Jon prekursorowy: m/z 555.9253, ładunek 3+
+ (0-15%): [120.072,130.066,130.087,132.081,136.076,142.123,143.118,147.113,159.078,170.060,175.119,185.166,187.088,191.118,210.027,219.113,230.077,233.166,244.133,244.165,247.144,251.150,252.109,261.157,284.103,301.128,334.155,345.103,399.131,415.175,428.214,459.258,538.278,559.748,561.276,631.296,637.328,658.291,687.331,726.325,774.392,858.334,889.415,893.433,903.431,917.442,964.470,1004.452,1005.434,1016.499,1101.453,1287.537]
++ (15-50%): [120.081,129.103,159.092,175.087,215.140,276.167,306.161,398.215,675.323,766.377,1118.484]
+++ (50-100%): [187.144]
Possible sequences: {"TLFWNDDVNYHNK": 0.99}
PTMs: none; Theoretical neutral mass: 1664.7583 Da; Precursor error: -2.5 ppm; Intensity explained: 68%; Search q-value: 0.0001; From protein: Cytochrome c oxidase subunit 13, mitochondrial (BJF96_g8709, A0A2J8CQI8); Organism: Verticillium dahliae
Peak identities:
120.081 → F immonium
129.103 → y1-H2O
130.087 → y1-NH3
136.076 → Y immonium
147.113 → y1
159.092 → W immonium
187.144 → a2
215.140 → b2
230.077 → internal ND
244.133 → y2-NH3
252.109 → internal HN
261.157 → y2
301.128 → internal WN
306.161 → internal FW-CO
334.155 → internal FW
345.103 → internal NDD
398.215 → y3
415.175 → internal NYH
559.748 → y9 2+
561.276 → y4
658.291 → y5-NH3
675.323 → y5
726.325 → y11 2+
774.392 → y6
889.415 → y7
1004.452 → y8
1101.453 → y9-NH3
1118.484 → y9
1287.537 → y10-NH3

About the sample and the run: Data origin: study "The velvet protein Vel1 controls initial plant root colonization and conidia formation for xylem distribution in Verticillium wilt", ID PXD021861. Organism(s): Verticillium dahliae JR2. Sample conditions: strain: JR2; material: mycelium; medium: potato dextrose medium; time: 72 h growth; extract: GFP-Trap affinity pull-down. The protease used was trypsin. These spectra were measured on Q Exactive HF. Multiply charged fragments may be listed at their singly charged m/z, since the data were charge-deconvoluted.